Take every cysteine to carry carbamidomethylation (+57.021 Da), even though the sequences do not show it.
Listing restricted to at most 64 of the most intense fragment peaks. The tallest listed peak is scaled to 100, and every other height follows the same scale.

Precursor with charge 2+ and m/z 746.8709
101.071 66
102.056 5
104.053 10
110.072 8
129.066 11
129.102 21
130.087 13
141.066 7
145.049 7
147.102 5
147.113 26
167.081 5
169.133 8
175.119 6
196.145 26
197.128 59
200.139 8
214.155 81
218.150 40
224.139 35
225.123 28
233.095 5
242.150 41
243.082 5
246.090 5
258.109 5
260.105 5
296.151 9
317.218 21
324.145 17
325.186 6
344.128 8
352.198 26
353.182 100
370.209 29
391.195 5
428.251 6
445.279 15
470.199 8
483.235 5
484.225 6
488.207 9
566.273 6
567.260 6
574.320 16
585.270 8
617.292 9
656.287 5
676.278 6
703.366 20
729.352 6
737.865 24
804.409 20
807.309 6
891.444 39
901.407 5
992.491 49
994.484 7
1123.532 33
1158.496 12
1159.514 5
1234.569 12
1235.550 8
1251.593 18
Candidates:
1. QLQMTSTEEQVAK (high)
Share of listed intensity explained: 75%
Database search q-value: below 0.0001
Protein: Cilia- and flagella-associated protein 58 central coiled coil domain-containing protein (CHLRE_13g584400v5, A8HUA7)
Location: 246-258
Order not shown by the fragments: Q1-L2
Ion assignments:
101.071 66 a1
102.056 5 imm. E
104.053 10 imm. M
110.072 8 unknown
129.066 11 unknown
129.102 21 y1-H2O
130.087 13 y1-NH3
141.066 7 unknown
145.049 7 unknown
147.102 5 unknown
147.113 26 y1
167.081 5 unknown
169.133 8 unknown
175.119 6 unknown
196.145 26 unknown
197.128 59 unknown
200.139 8 y2-H2O
214.155 81 a2
218.150 40 y2
224.139 35 b2-H2O
225.123 28 b2-NH3
233.095 5 internal-MT
242.150 41 b2
243.082 5 unknown
246.090 5 unknown
258.109 5 internal-EQ
260.105 5 internal-QM
296.151 9 unknown
317.218 21 y3
324.145 17 unknown
325.186 6 unknown
344.128 8 unknown
352.198 26 b3-H2O
353.182 100 b3-NH3
370.209 29 b3
391.195 5 unknown
428.251 6 y4-NH3
445.279 15 y4
470.199 8 unknown
483.235 5 b4-H2O
484.225 6 b4-NH3
488.207 9 unknown
566.273 6 unknown
567.260 6 unknown
574.320 16 y5
585.270 8 b5-NH3
617.292 9 y11-H2O²⁺
656.287 5 unknown
676.278 6 unknown
703.366 20 y6
729.352 6 unknown
737.865 24 precursor-H2O²⁺
804.409 20 y7
807.309 6 unknown
891.444 39 y8
901.407 5 b8-H2O
992.491 49 y9
994.484 7 unknown
1123.532 33 y10
1158.496 12 unknown
1159.514 5 unknown
1234.569 12 y11-NH3
1235.550 8 unknown
1251.593 18 y11

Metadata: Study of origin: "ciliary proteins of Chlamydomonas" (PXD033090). The sample comes from Chlamydomonas reinhardtii. Experimental condition: strain: 21gr (CC-1690, mt+); genotype: wild type; material: cilia. Cleaved with trypsin. Instrument = Q Exactive HF; fragmentation = HCD.